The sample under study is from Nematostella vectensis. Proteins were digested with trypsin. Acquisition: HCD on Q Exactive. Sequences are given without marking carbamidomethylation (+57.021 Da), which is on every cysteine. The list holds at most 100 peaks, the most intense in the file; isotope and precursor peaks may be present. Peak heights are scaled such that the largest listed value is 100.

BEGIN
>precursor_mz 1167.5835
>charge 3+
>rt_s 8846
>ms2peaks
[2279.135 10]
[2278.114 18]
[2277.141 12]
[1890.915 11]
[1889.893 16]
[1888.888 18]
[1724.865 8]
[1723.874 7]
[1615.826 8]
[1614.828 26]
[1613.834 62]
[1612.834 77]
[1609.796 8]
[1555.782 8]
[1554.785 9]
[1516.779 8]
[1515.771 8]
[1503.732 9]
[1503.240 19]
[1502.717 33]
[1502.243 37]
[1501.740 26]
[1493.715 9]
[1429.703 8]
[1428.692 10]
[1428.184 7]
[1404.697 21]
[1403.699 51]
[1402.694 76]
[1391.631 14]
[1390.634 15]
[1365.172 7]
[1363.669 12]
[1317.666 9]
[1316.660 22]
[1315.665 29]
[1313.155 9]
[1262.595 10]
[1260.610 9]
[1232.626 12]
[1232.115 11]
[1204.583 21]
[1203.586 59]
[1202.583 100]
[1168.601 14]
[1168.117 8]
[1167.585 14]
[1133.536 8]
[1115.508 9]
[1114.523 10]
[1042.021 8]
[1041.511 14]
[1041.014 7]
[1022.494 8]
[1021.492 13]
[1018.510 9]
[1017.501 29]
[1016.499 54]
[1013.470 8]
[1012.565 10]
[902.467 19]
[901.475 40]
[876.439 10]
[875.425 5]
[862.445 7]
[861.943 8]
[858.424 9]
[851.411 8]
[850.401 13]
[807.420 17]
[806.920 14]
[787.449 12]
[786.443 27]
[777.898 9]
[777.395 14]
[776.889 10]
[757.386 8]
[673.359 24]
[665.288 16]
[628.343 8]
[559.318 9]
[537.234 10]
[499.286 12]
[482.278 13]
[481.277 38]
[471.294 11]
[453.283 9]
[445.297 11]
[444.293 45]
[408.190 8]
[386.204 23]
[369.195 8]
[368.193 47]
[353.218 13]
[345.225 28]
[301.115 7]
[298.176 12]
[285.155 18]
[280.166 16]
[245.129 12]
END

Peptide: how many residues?
The peptide is 30 residues long.

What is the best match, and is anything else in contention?
GVQTIFETYGKPFYEQPISLWDDINDVGLR
Match probability: 99%
Alternatives: none close

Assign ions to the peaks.
345.225 is y3, 444.293 is y4, 559.318 is y5, 280.166 is y5^2, 673.359 is y6, 786.443 is y7, 901.475 is y8, 1016.499 is y9, 1202.583 is y10, 1315.665 is y11, 1402.694 is y12, 1515.771 is y13, 1612.834 is y14, 806.920 is y14^2, 2277.141 is y19, 1313.155 is y22^2, 1363.669 is y23^2, 1428.184 is y24^2, 1501.740 is y25^2, 285.155 is b3, 386.204 is b4, 499.286 is b5, 876.439 is b8, 1888.888 is b16, 1723.874 is y15-NH3, 861.943 is y15-H2O^2, 368.193 is b4-H2O, 481.277 is b5-H2O, 628.343 is b6-H2O, 757.386 is b7-H2O, 858.424 is b8-H2O, 1021.492 is b9-H2O, 1041.014 is b18-H2O^2, 1041.511 is b18-NH3^2, 471.294 is a5, 1167.585 is precursor^3, 245.129 is int(PF), 298.176 is int(PIS), 408.190 is int(PFY), 537.234 is int(PFYE), 665.288 is int(PFYEQ), 369.195 is b4-H2O+i, 445.297 is y4+i, 482.278 is b5-H2O+i, 787.449 is y7+i, 807.420 is y14^2+i, 862.445 is y15-H2O^2+i, 1017.501 is y9+i, 1018.510 is y9+2i, 1022.494 is b9-H2O+i, 1042.021 is b18-NH3^2+i, 1203.586 is y10+i, 1204.583 is y10+2i, 1316.660 is y11+i, 1317.666 is y11+2i, 1403.699 is y12+i, 1404.697 is y12+2i, 1428.692 is y24^2+i, 1502.243 is y25^2+i, 1516.779 is y13+i, 1613.834 is y14+i, 1614.828 is y14+2i, 1615.826 is y14+3i, 1724.865 is y15-NH3+i, 1889.893 is b16+i